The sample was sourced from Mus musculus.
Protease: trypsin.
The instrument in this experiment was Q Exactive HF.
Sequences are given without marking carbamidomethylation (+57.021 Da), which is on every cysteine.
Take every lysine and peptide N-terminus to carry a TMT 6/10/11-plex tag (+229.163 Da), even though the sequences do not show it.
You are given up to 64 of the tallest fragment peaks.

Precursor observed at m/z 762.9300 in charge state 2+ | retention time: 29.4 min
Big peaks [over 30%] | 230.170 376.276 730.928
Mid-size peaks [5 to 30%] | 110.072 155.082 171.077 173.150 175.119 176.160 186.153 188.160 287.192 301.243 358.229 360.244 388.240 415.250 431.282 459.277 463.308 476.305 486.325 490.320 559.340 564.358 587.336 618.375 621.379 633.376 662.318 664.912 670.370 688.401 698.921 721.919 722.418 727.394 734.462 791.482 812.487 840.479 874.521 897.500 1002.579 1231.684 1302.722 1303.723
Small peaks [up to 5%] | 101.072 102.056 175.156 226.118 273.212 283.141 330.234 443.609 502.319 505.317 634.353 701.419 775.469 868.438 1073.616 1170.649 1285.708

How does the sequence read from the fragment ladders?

The neutral mass is 1523.845 Da for the 2+ precursor at m/z 762.9300.

The y-ion series, read from the C-terminus, with a start of 19.018 (water plus a proton):
y1 376.276: +357.258 = K(+229.16)
y2 463.308: +87.032 = S
y3 564.358: +101.050 = T
y4 621.379: +57.021 = G
y5 734.462: +113.083 = L/I
y6 791.482: +57.020 = G
Step from the last y ion to MH+: 733.37 = a stretch of undetermined residues

From the N-terminus, the b series, with one proton (1.007) as its origin:
b1 287.192: +286.185 = G with the terminal +229.16
b2 388.240: +101.048 = T
b3 459.277: +71.037 = A
b4 587.336: +128.059 = Q

Joining the ladders at b 587.336 and y 791.482: 147.04 = M(+15.99)

This spectrum was matched to GTAQM(+15.99)GLGTSK, which has a computed mass of 1523.838 Da. Telling L from I takes more than these masses.

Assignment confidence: confident, 99%
Ions assigned: 101.072: imm. Q, 230.170: whole tag, 287.192: b1, 360.244: a2, 376.276: y1, 388.240: b2, 431.282: a3, 459.277: b3, 463.308: y2, 559.340: a4, 564.358: y3, 587.336: b4, 621.379: y4, 670.370: b5-CH4SO, 727.394: b6-CH4SO, 730.928: precursor-CH4SO 2+, 734.462: y5, 791.482: y6, 840.479: b7-CH4SO, 874.521: y7-CH4SO, 897.500: b8-CH4SO, 1002.579: y8-CH4SO, 1073.616: y9-CH4SO